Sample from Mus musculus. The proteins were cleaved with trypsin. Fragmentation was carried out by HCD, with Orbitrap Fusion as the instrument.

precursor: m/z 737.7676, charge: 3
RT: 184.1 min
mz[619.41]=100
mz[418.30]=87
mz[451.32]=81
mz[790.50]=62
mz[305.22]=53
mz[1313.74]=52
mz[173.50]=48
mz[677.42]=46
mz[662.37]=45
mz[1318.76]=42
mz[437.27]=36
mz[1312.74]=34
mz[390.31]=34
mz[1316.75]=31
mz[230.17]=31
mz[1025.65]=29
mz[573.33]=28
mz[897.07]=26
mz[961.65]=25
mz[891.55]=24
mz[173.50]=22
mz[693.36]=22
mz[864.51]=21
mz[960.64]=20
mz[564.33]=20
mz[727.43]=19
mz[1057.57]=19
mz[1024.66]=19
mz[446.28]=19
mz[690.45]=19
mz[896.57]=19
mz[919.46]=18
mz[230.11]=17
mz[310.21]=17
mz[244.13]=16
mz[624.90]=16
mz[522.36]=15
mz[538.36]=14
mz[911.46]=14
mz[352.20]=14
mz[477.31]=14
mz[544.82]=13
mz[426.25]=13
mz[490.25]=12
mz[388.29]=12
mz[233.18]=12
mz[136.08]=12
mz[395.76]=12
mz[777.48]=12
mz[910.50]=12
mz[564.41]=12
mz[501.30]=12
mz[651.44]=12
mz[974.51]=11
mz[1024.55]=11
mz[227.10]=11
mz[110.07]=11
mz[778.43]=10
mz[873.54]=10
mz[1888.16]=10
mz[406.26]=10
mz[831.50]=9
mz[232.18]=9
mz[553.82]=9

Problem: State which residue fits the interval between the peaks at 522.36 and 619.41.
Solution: The step is 97.05; proline (P) has residue mass 97.05 and matches it.

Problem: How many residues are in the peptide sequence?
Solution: Number of residues: 17.

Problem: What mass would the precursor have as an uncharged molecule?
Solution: 2210.281 Da; that is (m/z − 1.00728) times 3.

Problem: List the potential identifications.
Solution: [TMTpro]-ATSLLTQSGLASSAPAK[TMTpro], probability 0.98

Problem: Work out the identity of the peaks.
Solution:
mz,ion
451.32,y1 +K[TMTpro]
522.36,y2 +A
619.41,y3 +P
310.21,y3++
690.45,y4 +A
777.48,y5 +S
864.51,y6 +S
477.31,b2 +[TMTpro]-AT
564.33,b3 +S
677.42,b4 +L
790.50,b5 +L
891.55,b6 +T
544.82,y9-NH3++
873.54,b6-H2O
305.22,intact tag

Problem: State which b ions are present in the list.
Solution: b2, b3, b4, b5 and b6.

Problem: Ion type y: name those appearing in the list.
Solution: y1, y2, y3, y4, y5 and y6.